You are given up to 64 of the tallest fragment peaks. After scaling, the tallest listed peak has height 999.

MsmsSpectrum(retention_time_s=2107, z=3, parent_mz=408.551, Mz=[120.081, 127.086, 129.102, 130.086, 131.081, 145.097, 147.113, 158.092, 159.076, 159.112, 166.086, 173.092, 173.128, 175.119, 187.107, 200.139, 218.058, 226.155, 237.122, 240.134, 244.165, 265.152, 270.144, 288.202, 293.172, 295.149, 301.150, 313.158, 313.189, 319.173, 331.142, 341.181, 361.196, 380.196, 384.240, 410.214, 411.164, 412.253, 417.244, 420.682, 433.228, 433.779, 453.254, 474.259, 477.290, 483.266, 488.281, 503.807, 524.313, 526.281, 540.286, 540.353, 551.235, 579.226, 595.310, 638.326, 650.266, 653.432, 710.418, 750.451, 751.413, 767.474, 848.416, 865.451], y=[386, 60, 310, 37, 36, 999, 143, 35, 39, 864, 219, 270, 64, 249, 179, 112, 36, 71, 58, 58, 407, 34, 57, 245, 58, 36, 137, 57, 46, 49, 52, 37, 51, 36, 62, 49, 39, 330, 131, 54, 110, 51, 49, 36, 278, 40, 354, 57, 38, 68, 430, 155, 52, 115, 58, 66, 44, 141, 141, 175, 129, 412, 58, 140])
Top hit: TASVNLKVS[+79.9663]PK
Conf.: very strong, 99%
Formula: C50H91N14O19P
Calculated mass: 1222.6323 Da
Bond coverage: 7 of 10
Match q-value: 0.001
From protein: PC4 and SFRS1-interacting protein (PSIP1, O75475)
Protein positions: 169-179
Taxon: Homo sapiens
Neutral mass: 1222.631 Da
Explained peaks: 129.102 is y1-H2O | 130.086 is y1-NH3 | 131.081 is int. AS-CO | 145.097 is a2 | 147.113 is y1 | 159.076 is int. AS | 159.112 is int. SV-CO | 173.092 is b2 | 187.107 is int. SV | 226.155 is y2-H2O | 244.165 is y2 | 301.150 is int. SVN | 313.189 is y3-H3PO4 | 341.181 is b4-H2O | 384.240 is y7-H3PO4++ | 411.164 is y3 | 412.253 is y4-H3PO4 | 433.228 is y7++ | 433.779 is y8-H3PO4++ | 477.290 is y9-H3PO4++ | 526.281 is y9++ | 540.353 is y5-H3PO4 | 638.326 is y5 | 653.432 is y6-H3PO4 | 751.413 is y6 | 767.474 is y7-H3PO4 | 865.451 is y7

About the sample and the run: Origin (species): Homo sapiens. The proteins were cleaved with trypsin. The fragmentation method was HCD, and the measurements were made on Q Exactive Plus.